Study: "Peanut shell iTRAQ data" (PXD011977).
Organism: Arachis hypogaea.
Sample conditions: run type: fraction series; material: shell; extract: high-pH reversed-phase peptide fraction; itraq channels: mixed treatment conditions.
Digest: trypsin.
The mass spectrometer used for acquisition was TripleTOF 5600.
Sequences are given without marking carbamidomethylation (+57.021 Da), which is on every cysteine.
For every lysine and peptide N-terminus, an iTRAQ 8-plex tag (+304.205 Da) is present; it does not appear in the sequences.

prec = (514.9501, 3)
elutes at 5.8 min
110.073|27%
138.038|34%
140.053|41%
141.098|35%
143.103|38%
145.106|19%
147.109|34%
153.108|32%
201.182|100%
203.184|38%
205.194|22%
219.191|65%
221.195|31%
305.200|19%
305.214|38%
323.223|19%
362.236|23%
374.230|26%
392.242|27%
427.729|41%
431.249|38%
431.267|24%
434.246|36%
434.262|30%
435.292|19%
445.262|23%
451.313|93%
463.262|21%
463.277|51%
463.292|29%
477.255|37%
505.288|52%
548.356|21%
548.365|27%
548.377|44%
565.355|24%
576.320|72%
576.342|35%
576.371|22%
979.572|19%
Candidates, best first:
  SAIESADNK (high, 99%)
Modified residues: only the fixed ones; Precursor mass error: -14.6 ppm; Bonds covered: 5 of 8; Precursor neutral mass: 1541.828 Da
Annotation:
451.313 → y1
576.320 → y8^2
463.277 → b2
548.365 → a3
392.242 → b1
565.355 → y2
445.262 → b2-H2O
576.371 → b3